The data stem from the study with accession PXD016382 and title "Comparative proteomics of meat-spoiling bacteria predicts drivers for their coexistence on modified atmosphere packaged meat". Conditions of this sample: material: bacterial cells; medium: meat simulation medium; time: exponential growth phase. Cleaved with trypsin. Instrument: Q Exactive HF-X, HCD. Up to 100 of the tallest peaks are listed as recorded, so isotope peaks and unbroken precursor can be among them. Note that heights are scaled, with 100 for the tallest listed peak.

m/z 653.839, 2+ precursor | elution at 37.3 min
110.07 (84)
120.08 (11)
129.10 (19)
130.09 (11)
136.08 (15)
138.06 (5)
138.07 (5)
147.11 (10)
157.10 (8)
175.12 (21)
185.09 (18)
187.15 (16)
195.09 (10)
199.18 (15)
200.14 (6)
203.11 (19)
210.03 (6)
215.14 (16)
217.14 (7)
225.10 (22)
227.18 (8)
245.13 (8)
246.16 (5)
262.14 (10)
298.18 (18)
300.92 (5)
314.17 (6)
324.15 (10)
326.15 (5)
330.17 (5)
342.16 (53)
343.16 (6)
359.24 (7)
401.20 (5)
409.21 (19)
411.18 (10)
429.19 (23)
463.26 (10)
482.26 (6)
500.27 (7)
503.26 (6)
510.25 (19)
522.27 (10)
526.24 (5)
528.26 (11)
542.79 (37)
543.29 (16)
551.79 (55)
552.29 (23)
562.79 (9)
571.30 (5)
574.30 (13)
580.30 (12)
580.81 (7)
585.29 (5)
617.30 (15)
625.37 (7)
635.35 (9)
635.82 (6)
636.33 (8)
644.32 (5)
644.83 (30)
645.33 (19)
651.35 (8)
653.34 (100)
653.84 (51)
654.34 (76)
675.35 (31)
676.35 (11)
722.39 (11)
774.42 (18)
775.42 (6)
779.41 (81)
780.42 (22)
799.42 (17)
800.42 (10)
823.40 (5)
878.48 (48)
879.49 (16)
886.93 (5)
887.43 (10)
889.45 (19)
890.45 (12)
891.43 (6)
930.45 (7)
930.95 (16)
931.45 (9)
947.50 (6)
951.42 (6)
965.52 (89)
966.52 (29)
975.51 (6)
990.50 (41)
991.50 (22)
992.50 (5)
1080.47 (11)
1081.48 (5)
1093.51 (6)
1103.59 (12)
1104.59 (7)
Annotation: y1 +R 175.12, y2 +A 246.16, y3 +I 359.24, y5 +YE 651.35, y6 +A 722.39, y7 +G 779.41, y8 +V 878.48, y9 +S 965.52, y10 2+ +H 551.79, y11 2+ +G 580.30, b3 +FGH 342.16, b4 +S 429.19, b5 +V 528.26, b6 +G 585.29, y9-H2O 947.50, y10-H2O 2+ 542.79, y11-H2O 2+ 571.30, b3-H2O 324.15, b4-H2O 411.18, b5-H2O 510.25, a3 314.17, a4 401.20, a5 500.27, p-H2O 2+ 644.83, p 2+ 653.84, int(VG-CO) 129.10, int(VG) 157.10, int(GH) 195.09, int(HS) 225.10, imm H 110.07, imm F 120.08, imm Y 136.08, b3 iso1 343.16, y10-H2O 2+ iso1 543.29, y10 2+ iso1 552.29, y11 2+ iso1 580.81, p-H2O 2+ iso1 645.33, p 2+ iso1 654.34, y7 iso1 780.42, y8 iso1 879.49, y9 iso1 966.52
Best match: FGHSVGAYEIAR
Confidence in the match: 99%
PTMs: none | Monoisotopic mass: 1305.6466 Da | Intensity explained: 58% | Residues the ladder does not order: Y8-E9